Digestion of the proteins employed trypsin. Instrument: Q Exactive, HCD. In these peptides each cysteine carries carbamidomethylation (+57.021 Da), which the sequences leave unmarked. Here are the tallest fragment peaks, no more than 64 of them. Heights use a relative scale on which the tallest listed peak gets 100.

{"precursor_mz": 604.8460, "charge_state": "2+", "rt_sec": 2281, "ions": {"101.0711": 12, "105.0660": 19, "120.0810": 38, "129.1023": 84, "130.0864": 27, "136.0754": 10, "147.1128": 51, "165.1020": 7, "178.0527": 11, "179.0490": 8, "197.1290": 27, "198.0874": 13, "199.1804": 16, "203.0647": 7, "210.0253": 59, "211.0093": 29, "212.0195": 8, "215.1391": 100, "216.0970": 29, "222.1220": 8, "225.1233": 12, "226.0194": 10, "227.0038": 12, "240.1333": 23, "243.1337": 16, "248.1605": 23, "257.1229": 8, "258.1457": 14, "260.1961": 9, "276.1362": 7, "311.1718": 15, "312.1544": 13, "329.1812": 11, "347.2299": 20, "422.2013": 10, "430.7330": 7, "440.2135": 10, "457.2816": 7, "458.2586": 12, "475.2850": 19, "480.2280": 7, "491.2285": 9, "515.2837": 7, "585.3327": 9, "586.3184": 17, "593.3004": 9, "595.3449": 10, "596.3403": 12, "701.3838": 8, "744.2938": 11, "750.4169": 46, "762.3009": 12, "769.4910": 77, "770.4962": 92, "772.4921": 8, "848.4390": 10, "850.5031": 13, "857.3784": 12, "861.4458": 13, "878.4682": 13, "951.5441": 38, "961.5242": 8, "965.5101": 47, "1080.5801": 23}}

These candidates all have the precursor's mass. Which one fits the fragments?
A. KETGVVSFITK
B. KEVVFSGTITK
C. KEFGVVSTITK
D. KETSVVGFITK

KETGVVSFITK (A).

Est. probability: 99%
Peak identities: imm(F) 120.0810, y1-18 129.1023, y1-17 130.0864, y1 147.1128, b2-18 240.1333, y2 248.1605, b2 258.1457, b5 515.2837, y5 595.3449, precursor-17^2+ 596.3403, b7 701.3838, b8 848.4390, y8 850.5031, y9 951.5441, b9 961.5242, y10 1080.5801